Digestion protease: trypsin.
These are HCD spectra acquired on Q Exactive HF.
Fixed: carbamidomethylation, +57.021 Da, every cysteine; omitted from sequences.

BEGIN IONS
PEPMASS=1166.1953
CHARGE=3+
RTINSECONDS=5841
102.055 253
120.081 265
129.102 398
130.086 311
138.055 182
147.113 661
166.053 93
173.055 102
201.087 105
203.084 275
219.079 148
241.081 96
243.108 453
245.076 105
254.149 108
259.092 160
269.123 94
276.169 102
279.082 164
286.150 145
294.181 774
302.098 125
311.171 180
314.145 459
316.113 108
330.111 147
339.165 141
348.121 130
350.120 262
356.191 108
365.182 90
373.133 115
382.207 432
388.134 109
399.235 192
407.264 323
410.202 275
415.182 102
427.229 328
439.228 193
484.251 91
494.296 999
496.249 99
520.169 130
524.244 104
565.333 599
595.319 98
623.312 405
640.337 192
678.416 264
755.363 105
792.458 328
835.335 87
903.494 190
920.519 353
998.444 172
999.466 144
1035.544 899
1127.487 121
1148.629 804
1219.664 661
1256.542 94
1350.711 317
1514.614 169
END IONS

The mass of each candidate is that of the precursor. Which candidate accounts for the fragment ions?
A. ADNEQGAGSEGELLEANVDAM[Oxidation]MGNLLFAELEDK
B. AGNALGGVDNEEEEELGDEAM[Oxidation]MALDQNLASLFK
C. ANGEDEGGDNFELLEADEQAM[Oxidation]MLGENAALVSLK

B
How many b and y ions does each candidate match? 1 for A, 22 for B and 2 for C.

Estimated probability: 95%
Assignments:
imm E 102.055
imm F 120.081
y1-H2O 129.102
y1-NH3 130.086
y1 147.113
int. GD 173.055
int. EA 201.087
int. MA 203.084
int. AM[Oxidation] 219.079
int. EE-H2O 241.081
b3 243.108
int. DE 245.076
int. EE 259.092
y2-H2O 276.169
int. M[Oxidation]M 279.082
a4 286.150
y2 294.181
int. GDE 302.098
b4 314.145
int. DEA 316.113
int. EAM[Oxidation]-H2O 330.111
int. EAM[Oxidation] 348.121
int. AM[Oxidation]M 350.120
int. QNL 356.191
int. NEE 373.133
int. EEE 388.134
a5 399.235
y3 407.264
b5-NH3 410.202
int. ELGD 415.182
b5 427.229
b6 484.251
y4 494.296
b7-NH3 524.244
y5 565.333
b8-NH3 623.312
b8 640.337
y6 678.416
b9 755.363
y7 792.458
y8-NH3 903.494
y8 920.519
b11 998.444
y9 1035.544
b12 1127.487
y10 1148.629
y11 1219.664
b13 1256.542
y12 1350.711
b15 1514.614